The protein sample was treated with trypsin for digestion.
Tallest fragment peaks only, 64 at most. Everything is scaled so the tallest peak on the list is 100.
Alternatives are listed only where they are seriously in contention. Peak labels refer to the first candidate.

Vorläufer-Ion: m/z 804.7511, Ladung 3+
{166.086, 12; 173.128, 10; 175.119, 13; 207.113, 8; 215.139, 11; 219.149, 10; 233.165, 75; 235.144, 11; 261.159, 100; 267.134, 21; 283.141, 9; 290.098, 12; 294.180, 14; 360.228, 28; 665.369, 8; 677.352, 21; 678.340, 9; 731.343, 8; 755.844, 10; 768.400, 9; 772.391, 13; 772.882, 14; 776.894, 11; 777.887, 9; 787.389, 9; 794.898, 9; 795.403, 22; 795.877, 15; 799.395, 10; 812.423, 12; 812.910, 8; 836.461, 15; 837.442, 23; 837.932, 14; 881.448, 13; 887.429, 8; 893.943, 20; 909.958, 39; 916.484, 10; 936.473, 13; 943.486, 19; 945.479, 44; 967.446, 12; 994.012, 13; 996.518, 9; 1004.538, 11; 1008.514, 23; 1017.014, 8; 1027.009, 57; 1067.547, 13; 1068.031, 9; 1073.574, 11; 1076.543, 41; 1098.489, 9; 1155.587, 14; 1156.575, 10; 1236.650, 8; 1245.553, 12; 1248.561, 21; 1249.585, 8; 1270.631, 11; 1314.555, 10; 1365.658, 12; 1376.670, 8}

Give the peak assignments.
{"y1": 166.086, "y2": 267.134, "y6": 677.352, "y9": 1004.538, "y11": 1270.631, "y13²⁺": 768.400, "y15²⁺": 881.448, "y16²⁺": 909.958, "y17²⁺": 945.479, "y18²⁺": 1027.009, "y19²⁺": 1076.543, "b2": 261.159, "b3": 360.228, "b18²⁺": 1017.014, "y8-NH3": 916.484, "y17-H2O²⁺": 936.473, "y19-H2O²⁺": 1067.547, "y19-NH3²⁺": 1068.031, "b14-H2O²⁺": 795.403, "a2": 233.165, "int. LT": 215.139}

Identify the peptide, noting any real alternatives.
LFVYAGPEHKHEAQKPEALTF, 99%

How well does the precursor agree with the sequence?
Theoretical m/z 804.7497; mass error +1.7 ppm.

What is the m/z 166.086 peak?
The peak at m/z 166.086 is assigned to y1, which represents the last residue (F), charge 1+.

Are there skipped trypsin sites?
1, namely after K10.

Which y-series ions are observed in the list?
y1, y2, y6, y9, y11, y13, y15, y16, y17, y18 and y19.